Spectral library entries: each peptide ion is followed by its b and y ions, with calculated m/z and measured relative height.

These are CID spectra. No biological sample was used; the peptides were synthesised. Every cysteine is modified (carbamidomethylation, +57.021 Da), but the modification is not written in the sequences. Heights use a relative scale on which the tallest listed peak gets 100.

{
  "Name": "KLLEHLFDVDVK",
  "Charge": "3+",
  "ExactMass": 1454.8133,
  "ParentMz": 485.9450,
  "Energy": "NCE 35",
  "mass_to_charge": [147.113, 178.139, 181.108, 242.186, 246.181, 311.190, 355.270, 361.208, 361.690, 367.732, 418.232, 441.266, 460.277, 486.761, 498.779, 548.313, 551.282, 575.304, 605.827, 607.824, 621.372, 655.361, 664.366, 722.372, 734.456, 835.456, 881.524, 972.515, 996.551, 1095.620, 1101.557, 1210.647, 1214.642],
  "abundance": [1, 1, 1, 1, 30, 2, 1, 1, 1, 3, 3, 2, 2, 1, 5, 2, 1, 3, 100, 6, 6, 2, 16, 8, 2, 2, 1, 1, 1, 1, 1, 1, 1],
  "assignment": ["y1", "b3++", "y3++", "b2", "y2", "b5++", "b3", "y3", "y6++", "b6++", "y7++", "b7++", "y4", "y8++", "b8++", "b9++", "y9++", "y5", "b10++", "y10++", "b5", "b11++", "y11++", "y6", "b6", "y7", "b7", "y8", "b8", "b9", "y9", "b10", "y10"]
}

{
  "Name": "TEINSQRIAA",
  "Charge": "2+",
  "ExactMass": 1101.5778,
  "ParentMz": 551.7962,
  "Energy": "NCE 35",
  "mass_to_charge": [161.092, 231.098, 274.176, 344.182, 380.209, 415.212, 430.277, 436.751, 458.225, 471.754, 501.272, 507.272, 545.257, 558.336, 645.368, 673.315, 759.411, 829.416, 872.495, 942.500, 1013.537],
  "abundance": [3, 19, 3, 7, 1, 11, 9, 13, 25, 32, 1, 100, 1, 3, 9, 3, 19, 9, 22, 20, 1],
  "assignment": ["y2", "b2", "y3", "b3", "y7++", "b7++", "y4", "y8++", "b4", "b8++", "y9++", "b9++", "b5", "y5", "y6", "b6", "y7", "b7", "y8", "b8", "b9"]
}

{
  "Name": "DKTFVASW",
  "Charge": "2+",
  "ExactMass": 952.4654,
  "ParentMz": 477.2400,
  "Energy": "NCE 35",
  "mass_to_charge": [205.097, 244.129, 292.129, 296.160, 345.177, 363.166, 375.195, 419.727, 462.235, 492.245, 591.314, 609.303, 662.351, 710.351, 749.383, 838.446],
  "abundance": [48, 11, 56, 1, 12, 68, 2, 2, 20, 19, 100, 9, 64, 37, 63, 1],
  "assignment": ["y1", "b2", "y2", "b5++", "b3", "y3", "b7++", "y7++", "y4", "b4", "b5", "y5", "b6", "y6", "b7", "y7"]
}

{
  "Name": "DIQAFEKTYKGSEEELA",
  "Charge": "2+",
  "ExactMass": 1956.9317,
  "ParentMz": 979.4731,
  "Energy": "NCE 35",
  "mass_to_charge": [332.182, 357.177, 428.214, 461.224, 467.237, 513.243, 575.282, 590.267, 612.817, 641.327, 677.299, 684.843, 692.336, 704.325, 734.320, 749.365, 765.870, 801.388, 813.886, 832.420, 862.415, 865.418, 878.407, 921.960, 933.468, 934.949, 1025.479, 1096.531, 1126.526, 1224.626, 1254.621, 1281.647, 1368.679, 1383.664, 1497.722, 1530.732, 1601.769, 1626.765, 1729.828, 1755.807],
  "abundance": [2, 24, 42, 4, 1, 3, 24, 5, 3, 3, 4, 4, 3, 52, 10, 11, 11, 18, 22, 14, 53, 27, 58, 75, 46, 100, 30, 52, 58, 56, 55, 13, 19, 38, 19, 26, 17, 6, 1, 2],
  "assignment": ["y3", "b3", "b4", "y4", "b8++", "y9++", "b5", "y5", "b10++", "b11++", "y6", "b12++", "y12++", "b6", "y7", "b13++", "y13++", "y14++", "b14++", "b7", "y8", "y15++", "b15++", "y16++", "b8", "b16++", "y9", "b9", "y10", "b10", "y11", "b11", "b12", "y12", "b13", "y13", "y14", "b14", "y15", "b15"]
}